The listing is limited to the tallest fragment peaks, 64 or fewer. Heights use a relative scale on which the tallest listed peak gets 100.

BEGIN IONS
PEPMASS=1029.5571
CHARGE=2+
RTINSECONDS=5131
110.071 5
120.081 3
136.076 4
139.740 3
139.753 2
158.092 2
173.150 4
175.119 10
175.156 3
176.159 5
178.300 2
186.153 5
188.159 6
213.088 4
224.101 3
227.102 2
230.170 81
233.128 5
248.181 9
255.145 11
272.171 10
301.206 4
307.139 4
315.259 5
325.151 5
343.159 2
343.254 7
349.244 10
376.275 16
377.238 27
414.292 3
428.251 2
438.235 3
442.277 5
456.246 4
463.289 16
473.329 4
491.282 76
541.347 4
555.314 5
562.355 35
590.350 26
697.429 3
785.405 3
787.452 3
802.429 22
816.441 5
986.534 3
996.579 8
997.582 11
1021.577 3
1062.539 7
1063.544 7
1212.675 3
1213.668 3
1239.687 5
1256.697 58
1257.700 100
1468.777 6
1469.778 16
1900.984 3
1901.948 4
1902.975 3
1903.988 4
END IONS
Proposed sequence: [+229.1629]-FNVPDPYPGSTLVGLPR - 90%
Monoisotopic mass: 2057.1149 Da
Error: -7.4 ppm
Bond coverage: 9 of 16
Annotation:
- 175.12: y1
- 272.17: y2
- 442.28: y4
- 541.35: y5
- 996.58: y10
- 1256.70: y12
- 1468.78: y14
- 377.24: b1
- 491.28: b2
- 590.35: b3
- 802.43: b5
- 1062.54: b7
- 158.09: y1-NH3
- 255.15: y2-NH3
- 785.41: b5-NH3
- 349.24: a1
- 463.29: a2
- 562.36: a3
- 213.09: int. PD
- 343.16: int. PGST
- 456.25: int. PGSTL
- 555.31: int. PGSTLV
- 120.08: imm. F
- 136.08: imm. Y
- 230.17: intact tag
- 1063.54: b7 M+1

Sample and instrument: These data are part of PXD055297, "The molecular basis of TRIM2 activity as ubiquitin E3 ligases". Species listed for the study: Homo sapiens and Mus musculus. The sample: method: TMT isobaric labelling, high pH reversed-phase fractionation, nanoLC-MS/MS DDA; fraction: fraction 3. Protein digestion was performed with trypsin. Precursors were fragmented using HCD.